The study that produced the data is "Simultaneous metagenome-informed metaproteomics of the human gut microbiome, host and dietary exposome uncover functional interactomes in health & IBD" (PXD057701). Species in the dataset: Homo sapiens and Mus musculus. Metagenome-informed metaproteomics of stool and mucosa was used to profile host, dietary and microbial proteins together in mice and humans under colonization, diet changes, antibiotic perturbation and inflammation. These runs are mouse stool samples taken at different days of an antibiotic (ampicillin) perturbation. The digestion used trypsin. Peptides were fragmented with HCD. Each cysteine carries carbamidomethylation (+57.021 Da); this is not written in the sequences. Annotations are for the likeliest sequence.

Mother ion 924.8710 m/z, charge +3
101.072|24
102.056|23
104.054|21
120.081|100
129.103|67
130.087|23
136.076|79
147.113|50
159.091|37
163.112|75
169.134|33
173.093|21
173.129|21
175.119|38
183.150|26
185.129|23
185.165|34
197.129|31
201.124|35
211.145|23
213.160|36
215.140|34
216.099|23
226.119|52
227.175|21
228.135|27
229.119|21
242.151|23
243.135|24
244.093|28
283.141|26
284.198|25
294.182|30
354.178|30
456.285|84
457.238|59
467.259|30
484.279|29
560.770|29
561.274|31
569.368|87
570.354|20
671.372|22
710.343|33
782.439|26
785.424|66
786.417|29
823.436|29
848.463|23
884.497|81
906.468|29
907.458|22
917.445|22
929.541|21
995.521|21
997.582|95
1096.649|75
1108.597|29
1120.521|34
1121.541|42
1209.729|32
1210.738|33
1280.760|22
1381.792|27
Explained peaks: {"101.072": "immonium Q", "102.056": "immonium E", "120.081": "immonium F", "129.103": "y1-H2O", "130.087": "y1-NH3", "136.076": "immonium Y", "147.113": "y1", "173.093": "internal TA", "183.150": "internal IP-CO", "185.129": "internal AI", "185.165": "internal VI-CO", "197.129": "internal LT-H2O", "211.145": "internal IP", "213.160": "internal VI", "215.140": "internal LT", "216.099": "internal NT", "226.119": "internal PQ", "228.135": "internal IN", "242.151": "internal GAI", "243.135": "internal EL", "244.093": "internal NE", "283.141": "internal PQG", "284.198": "internal ALV", "294.182": "y2", "354.178": "internal PQGA", "456.285": "b4", "457.238": "y3", "569.368": "b5", "671.372": "y5", "782.439": "b15(2+)", "785.424": "y6", "884.497": "y7", "997.582": "y8", "1096.649": "y9", "1209.729": "y10", "1210.738": "y10 13C", "1280.760": "y11", "1381.792": "y12"}
Best hit: IKDVIPQGAINELTALVLVNTIYFK (confidence 0.99)
Monoisotopic mass: 2771.5837 Da; Intensity explained: 67%; Bonds covered: 13 of 24; From protein: Antithrombin-III (Serpinc1, P32261); Location: 231-255; Observed mass: 2771.591 Da; Order taken from the database: I1-V4, P6-L13, T21-I22